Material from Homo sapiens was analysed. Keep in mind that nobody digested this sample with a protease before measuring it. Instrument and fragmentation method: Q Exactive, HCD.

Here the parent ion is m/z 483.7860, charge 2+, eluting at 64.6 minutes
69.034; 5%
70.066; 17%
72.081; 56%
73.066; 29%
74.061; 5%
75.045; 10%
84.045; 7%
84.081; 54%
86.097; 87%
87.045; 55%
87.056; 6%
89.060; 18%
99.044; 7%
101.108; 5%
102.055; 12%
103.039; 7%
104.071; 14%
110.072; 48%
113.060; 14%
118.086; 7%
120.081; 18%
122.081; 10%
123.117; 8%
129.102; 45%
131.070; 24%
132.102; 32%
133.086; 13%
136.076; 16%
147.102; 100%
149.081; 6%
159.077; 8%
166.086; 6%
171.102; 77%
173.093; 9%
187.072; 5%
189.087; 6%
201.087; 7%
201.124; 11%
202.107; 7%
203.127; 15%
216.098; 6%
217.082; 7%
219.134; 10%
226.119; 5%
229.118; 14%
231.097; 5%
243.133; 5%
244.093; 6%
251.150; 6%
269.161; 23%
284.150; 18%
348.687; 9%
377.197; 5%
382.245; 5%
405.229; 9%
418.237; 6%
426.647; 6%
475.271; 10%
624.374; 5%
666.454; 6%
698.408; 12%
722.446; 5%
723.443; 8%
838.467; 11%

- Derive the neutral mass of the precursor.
  It comes to 965.557 Da, via (m/z − 1.00728) × 2.

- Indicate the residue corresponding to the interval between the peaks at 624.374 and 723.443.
  Between the peaks lies a gap of 99.069, matching valine (V), for which the residue mass is 99.068.

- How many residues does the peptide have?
  Residues: 8.

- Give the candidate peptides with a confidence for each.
  KDVEILHL (prob. 99%)

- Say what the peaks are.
  V immonium = 72.081, E-18 immonium = 84.045, K-17 immonium = 84.081, L/I immonium = 86.097, a1 = 101.108, E immonium = 102.055, H immonium = 110.072, y1 = 132.102, b2-18 = 226.119, y2-18 = 251.150, y2 = 269.161, y3 = 382.245, b7^2 = 418.237, parent-17^2 = 475.271, y5 = 624.374, b6 = 698.408, y6 = 723.443, y7 = 838.467

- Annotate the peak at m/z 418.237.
  The annotation at m/z 418.237 is b7^2, which stands for the first 7 residues (KDVEILH), charge 2+.

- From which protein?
  Cytospin-A (SPECC1L, Q69YQ0), residues 195 to 202.

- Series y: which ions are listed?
  y1, y2, y3, y5, y6 and y7.